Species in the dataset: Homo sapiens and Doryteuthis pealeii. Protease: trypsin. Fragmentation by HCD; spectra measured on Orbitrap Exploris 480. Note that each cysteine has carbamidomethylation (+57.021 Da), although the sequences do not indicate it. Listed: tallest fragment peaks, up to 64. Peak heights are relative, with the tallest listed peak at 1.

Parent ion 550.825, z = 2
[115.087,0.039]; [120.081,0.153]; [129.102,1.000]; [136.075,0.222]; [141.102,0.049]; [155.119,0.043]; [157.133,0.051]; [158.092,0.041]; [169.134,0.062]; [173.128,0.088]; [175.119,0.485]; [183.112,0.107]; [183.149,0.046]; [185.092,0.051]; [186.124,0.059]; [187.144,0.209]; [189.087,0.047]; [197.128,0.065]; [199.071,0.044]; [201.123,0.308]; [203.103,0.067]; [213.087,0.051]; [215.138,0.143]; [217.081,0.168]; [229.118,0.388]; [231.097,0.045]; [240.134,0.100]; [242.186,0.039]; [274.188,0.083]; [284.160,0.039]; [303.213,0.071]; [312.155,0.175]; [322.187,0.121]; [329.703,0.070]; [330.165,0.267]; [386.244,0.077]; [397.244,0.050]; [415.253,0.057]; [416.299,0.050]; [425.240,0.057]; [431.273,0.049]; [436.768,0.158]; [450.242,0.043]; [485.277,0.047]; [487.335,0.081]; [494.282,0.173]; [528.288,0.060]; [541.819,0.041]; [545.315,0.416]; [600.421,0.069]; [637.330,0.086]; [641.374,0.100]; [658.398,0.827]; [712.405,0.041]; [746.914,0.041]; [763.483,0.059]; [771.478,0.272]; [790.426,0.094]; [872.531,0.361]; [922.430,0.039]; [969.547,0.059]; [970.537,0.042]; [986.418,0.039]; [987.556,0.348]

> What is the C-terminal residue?
Arginine, symbol R.

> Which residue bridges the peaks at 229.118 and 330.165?
Gap 101.047: threonine (T), residue mass 101.048.

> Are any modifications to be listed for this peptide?
No, none to report.

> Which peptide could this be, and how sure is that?
IDTIINQKR 99%

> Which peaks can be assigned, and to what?
158.092: y1-NH3, 175.119: y1, 187.144: int(TI-CO), 189.087: int(DT-CO), 197.128: int(TI-H2O), 199.071: int(DT-H2O), 201.123: a2, 215.138: int(TI), 217.081: int(DT), 229.118: b2, 303.213: y2, 312.155: b3-H2O, 329.703: y5++, 330.165: b3, 386.244: y6++, 425.240: b4-H2O, 431.273: y3, 436.768: y7++, 485.277: y8-H2O++, 494.282: y8++, 528.288: y4-NH3, 541.819: parent-H2O++, 545.315: y4, 641.374: y5-NH3, 658.398: y5, 771.478: y6, 872.531: y7, 969.547: y8-H2O, 970.537: y8-NH3, 987.556: y8

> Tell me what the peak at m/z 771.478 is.
mz=771.478; ion=y6; description=the last 6 residues (IINQKR), charge 1+

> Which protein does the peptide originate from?
ATP synthase F(1) complex subunit alpha, mitochondrial (ATP5F1A, P25705, Homo sapiens), residues 223 to 231.